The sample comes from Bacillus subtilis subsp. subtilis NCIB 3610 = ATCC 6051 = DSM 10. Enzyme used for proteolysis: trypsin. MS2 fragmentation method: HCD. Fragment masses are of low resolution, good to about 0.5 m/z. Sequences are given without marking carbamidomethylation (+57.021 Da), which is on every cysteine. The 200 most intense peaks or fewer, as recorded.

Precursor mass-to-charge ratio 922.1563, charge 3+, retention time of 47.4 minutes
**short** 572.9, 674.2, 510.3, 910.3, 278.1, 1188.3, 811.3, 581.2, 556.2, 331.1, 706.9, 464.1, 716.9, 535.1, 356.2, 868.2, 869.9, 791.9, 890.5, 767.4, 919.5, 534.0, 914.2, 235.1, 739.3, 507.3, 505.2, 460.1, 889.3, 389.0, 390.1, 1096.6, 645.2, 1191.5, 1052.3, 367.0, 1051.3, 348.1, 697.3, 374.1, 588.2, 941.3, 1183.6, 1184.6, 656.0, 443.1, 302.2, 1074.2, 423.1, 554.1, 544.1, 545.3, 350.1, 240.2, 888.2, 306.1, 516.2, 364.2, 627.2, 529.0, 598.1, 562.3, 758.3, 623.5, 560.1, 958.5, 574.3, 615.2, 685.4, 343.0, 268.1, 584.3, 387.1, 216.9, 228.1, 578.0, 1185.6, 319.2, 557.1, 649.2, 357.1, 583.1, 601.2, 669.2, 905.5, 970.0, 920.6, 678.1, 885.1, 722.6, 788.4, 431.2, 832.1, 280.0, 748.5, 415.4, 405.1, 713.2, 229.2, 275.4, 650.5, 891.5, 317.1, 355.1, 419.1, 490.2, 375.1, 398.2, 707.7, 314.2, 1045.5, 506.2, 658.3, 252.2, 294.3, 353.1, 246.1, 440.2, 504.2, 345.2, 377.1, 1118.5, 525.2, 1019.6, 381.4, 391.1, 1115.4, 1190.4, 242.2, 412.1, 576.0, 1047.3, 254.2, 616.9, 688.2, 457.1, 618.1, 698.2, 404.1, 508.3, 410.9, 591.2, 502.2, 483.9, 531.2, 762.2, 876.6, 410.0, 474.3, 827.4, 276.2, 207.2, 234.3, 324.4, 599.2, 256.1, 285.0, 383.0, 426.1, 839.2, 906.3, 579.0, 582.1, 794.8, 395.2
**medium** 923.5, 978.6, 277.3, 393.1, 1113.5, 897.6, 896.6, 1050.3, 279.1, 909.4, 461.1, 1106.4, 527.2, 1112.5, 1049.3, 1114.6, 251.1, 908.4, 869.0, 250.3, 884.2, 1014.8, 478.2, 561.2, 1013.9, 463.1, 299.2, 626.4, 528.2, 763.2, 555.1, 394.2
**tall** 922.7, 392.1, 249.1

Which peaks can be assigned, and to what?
[(331.1, "y3"), (460.1, "y4"), (561.2, "y5"), (674.2, "y6"), (811.3, "y7"), (908.4, "y8"), (1045.5, "y9"), (656.0, "y12^2+"), (896.6, "y17^2+"), (277.3, "b2"), (392.1, "b3"), (555.1, "b4"), (739.3, "b6"), (249.1, "a2"), (364.2, "a3"), (562.3, "y5 isotope")]

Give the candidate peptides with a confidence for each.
{"YIDYLAAYGPIITGHAHPHITEAIK": "99%"}

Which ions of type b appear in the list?
b2, b3, b4 and b6.